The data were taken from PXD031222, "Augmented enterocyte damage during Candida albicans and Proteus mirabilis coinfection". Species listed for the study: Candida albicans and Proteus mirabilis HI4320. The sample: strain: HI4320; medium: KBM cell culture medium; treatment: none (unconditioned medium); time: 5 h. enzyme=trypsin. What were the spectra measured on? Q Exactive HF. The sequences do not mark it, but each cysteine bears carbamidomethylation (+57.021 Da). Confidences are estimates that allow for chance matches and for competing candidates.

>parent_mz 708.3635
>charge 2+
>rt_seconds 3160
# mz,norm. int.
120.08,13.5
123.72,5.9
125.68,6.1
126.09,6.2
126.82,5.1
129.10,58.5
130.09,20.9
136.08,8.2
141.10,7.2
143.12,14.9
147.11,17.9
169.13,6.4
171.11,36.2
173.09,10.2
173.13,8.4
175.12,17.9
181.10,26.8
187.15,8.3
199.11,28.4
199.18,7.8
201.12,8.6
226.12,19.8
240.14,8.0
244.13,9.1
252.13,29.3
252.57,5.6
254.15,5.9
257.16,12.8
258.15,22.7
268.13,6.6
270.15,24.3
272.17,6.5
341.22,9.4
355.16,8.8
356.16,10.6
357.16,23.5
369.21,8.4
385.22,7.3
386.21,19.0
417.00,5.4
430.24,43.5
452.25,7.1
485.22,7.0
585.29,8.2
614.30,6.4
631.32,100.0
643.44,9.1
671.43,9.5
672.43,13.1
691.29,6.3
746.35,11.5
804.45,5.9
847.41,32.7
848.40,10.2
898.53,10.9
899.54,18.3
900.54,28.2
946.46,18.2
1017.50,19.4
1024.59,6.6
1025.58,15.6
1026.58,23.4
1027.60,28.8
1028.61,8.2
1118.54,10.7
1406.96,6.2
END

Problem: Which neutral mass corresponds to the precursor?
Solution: Neutral mass: 1414.712 Da; formula: (m/z − 1.00728) × 2.

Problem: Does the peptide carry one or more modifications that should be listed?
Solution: No, nothing to report.

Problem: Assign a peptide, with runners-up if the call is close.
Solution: LSPTAVTDPMQQK
Probability: 99%

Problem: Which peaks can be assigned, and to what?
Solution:
631.32: y5
129.10: y1-H2O
847.41: y7
252.13: internal PTA-H2O
270.15: internal PTA
258.15: y2-NH3
130.09: y1-NH3
1017.50: y9
386.21: y3-NH3
946.46: y8
147.11: y1
257.16: y2-H2O
746.35: y6
1118.54: y10
201.12: b2
369.21: internal PTAV
173.13: a2
585.29: internal PTAVTD
452.25: b5-H2O
485.22: internal PMQQ
614.30: y5-NH3